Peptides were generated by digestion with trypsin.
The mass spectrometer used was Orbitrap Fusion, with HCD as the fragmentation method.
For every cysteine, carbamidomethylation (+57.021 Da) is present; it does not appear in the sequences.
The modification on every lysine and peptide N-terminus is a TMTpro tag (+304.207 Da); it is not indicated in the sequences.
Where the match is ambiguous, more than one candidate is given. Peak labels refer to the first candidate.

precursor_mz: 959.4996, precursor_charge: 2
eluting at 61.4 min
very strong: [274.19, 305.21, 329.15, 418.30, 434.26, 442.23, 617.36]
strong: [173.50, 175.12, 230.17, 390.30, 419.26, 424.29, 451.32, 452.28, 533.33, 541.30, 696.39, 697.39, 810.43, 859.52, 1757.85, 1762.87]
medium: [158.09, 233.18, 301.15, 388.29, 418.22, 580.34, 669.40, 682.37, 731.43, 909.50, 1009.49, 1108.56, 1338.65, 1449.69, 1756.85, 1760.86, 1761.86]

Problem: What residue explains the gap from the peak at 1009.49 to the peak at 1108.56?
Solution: For a gap of 99.07, the match is valine (V), with residue mass 99.07.

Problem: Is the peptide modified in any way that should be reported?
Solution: No, there is none to report.

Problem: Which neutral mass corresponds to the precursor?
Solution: Take the m/z, subtract 1.00728, multiply what remains by 2, and you get 1916.985 Da.

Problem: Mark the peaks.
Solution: y1-NH3 = 158.09, y1 = 175.12, y2 = 274.19, whole tag = 305.21, a1 = 424.29, b1 = 452.28, b2 = 580.34, y5 = 617.36, b4 = 810.43, b5 = 909.50, y8 = 1009.49, y9 = 1108.56, y11 = 1338.65, y12-NH3 = 1449.69

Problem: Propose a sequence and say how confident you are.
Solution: FQTEVNYDTLEVR, confident, 99%